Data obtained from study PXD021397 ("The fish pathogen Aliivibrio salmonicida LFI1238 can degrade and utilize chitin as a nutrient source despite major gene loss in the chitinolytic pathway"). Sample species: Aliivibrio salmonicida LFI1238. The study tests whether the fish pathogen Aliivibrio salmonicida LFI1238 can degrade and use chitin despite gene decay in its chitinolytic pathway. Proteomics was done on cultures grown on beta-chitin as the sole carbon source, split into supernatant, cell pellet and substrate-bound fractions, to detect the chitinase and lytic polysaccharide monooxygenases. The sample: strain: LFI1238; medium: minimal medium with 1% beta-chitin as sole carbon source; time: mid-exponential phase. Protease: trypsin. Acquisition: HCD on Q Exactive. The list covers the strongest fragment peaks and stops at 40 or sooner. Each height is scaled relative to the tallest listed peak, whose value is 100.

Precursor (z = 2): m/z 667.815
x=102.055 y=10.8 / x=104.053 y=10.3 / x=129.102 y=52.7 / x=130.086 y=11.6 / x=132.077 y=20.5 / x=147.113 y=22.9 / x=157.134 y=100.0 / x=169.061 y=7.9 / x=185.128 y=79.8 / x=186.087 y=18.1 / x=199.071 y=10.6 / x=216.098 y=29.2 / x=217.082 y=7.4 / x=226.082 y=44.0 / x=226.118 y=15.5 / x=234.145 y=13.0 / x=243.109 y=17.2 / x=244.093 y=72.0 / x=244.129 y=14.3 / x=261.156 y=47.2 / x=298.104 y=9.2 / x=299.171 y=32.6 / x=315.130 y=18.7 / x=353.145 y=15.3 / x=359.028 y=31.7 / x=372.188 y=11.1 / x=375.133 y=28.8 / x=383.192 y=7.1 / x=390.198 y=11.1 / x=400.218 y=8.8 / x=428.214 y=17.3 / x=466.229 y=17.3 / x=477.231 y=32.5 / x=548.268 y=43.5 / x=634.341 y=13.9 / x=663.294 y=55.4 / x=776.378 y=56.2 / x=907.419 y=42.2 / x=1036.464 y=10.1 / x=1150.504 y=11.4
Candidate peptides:
#1 LANEMLDASENK (very strong, 99%)
Molecular formula: C54H91N15O22S
Intensity explained: 84%
Protein match: Small ribosomal subunit protein uS7 (rpsG, B6EPR6)
Residues: 120-131
Measured neutral mass: 1333.615 Da
Order taken from the database: L1-A2
Fragment annotation: 102.055: E immonium, 104.053: M immonium, 129.102: y1-H2O, 130.086: y1-NH3, 147.113: y1, 157.134: a2, 185.128: b2, 186.087: AN internal, 199.071: SE-H2O internal, 216.098: NE-CO internal, 217.082: SE internal, 226.082: NE-H2O internal, 244.093: NE internal, 244.129: y2-NH3, 261.156: y2, 299.171: b3, 315.130: ANE internal, 372.188: y3-H2O, 375.133: NEM internal, 390.198: y3, 400.218: a4, 428.214: b4, 477.231: y4, 548.268: y5, 663.294: y6, 776.378: y7, 907.419: y8, 1036.464: y9, 1150.504: y10